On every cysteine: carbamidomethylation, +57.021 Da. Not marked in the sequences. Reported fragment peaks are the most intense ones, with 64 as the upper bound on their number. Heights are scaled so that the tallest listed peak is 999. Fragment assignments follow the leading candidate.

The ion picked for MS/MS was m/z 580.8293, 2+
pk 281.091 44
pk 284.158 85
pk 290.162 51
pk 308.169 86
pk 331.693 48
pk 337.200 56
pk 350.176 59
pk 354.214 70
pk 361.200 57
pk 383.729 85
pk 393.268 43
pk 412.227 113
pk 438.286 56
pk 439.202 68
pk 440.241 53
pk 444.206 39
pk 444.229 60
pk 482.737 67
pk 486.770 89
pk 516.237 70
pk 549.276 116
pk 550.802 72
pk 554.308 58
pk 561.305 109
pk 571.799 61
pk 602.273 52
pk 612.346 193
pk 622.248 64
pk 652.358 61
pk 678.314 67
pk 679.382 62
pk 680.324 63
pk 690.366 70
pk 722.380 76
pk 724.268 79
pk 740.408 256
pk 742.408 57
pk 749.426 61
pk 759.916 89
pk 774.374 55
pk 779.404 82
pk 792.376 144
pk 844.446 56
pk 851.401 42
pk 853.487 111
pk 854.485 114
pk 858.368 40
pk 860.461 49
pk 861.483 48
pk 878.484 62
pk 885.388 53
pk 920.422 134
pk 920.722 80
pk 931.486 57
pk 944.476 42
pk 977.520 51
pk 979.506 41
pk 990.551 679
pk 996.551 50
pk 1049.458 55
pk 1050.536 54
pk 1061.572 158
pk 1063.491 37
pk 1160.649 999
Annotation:
290.162	b3-H2O
308.169	b3
412.227	y3
486.770	y8-H2O++
612.346	y5
740.408	y6
749.426	b7
853.487	y7
854.485	y7 isotope
860.461	b8-NH3
990.551	y8
996.551	b9-H2O
1061.572	y9
1160.649	prec
Top hit: VAHIQTVQHK, probability 0.99
PTMs: none | Chemical formula: C51H85N17O14 | Precursor error: -1.8 ppm | Explained intensity: 48% | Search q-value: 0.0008 | Taxon: Mus musculus

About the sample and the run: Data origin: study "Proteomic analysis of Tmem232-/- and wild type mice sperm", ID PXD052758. Source species: Mus musculus. The sample: material: sperm from caudal epididymis; time: 8 weeks old; multiplexed genotypes: Tmem232 knockout and wild type. Cleaved with trypsin. The data come from timsTOF Pro. The peak lists were processed by MaxQuant, which moves fragments of known charge to their 1+ m/z.